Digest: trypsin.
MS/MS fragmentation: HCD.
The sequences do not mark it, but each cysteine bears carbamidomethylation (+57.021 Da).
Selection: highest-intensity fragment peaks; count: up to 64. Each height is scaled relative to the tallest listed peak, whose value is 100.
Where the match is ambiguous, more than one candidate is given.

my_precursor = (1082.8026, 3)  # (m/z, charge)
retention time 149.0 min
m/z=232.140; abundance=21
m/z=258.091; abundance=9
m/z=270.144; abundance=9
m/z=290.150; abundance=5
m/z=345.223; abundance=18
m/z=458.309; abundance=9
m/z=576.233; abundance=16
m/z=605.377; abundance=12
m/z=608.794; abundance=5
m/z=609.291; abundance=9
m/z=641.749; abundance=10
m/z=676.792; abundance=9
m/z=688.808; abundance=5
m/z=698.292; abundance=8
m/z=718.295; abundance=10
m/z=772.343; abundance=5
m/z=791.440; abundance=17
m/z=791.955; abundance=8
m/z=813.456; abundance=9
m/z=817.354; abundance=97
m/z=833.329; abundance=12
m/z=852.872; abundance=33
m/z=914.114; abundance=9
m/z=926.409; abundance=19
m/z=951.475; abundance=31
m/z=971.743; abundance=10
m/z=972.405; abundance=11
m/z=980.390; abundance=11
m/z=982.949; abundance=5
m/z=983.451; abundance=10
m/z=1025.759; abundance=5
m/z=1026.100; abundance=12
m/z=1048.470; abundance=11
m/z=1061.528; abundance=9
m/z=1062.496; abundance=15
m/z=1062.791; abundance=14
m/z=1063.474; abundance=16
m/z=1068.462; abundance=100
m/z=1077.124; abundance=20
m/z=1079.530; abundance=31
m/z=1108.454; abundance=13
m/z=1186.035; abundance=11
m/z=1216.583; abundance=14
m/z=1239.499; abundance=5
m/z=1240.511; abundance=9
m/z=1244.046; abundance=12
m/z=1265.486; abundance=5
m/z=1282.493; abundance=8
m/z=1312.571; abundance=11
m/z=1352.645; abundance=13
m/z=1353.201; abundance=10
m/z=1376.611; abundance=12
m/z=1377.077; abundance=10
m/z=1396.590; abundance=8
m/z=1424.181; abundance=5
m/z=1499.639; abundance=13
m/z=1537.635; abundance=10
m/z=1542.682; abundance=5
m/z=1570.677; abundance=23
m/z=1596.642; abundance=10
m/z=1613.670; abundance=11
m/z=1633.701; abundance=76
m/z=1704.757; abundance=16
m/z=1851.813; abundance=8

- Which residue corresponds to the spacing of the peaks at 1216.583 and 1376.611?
  A gap of 160.028 fits cysteine (C) with carbamidomethylation, residue mass 160.031.

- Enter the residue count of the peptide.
  It has 25 residues.

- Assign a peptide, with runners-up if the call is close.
  [Carbamyl]-KYCEHDFQMLFAPCCHQCGEFIIGR
Confidence: near certain, 99%

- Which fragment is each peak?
  232.140	y(2)
345.223	y(3)
458.309	y(4)
605.377	y(5)
791.440	y(7)
951.475	y(8)
1079.530	y(9)
1216.583	y(10)
608.794	y(10)^2
1376.611	y(11)
688.808	y(11)^2
1633.701	y(13)
817.354	y(13)^2
1704.757	y(14)
852.872	y(14)^2
1851.813	y(15)
926.409	y(15)^2
982.949	y(16)^2
1048.470	y(17)^2
1186.035	y(19)^2
1025.759	y(24)^3
576.233	b(8)^2
1282.493	b(9)
641.749	b(9)^2
698.292	b(10)^2
1613.670	b(12)
1061.528	y(9)-18
1062.496	y(9)-17
1265.486	b(9)-17
1596.642	b(12)-17
1077.124	p-17^3
258.091	internal PC
983.451	y(16)^2 iso1
1026.100	y(24)^3 iso1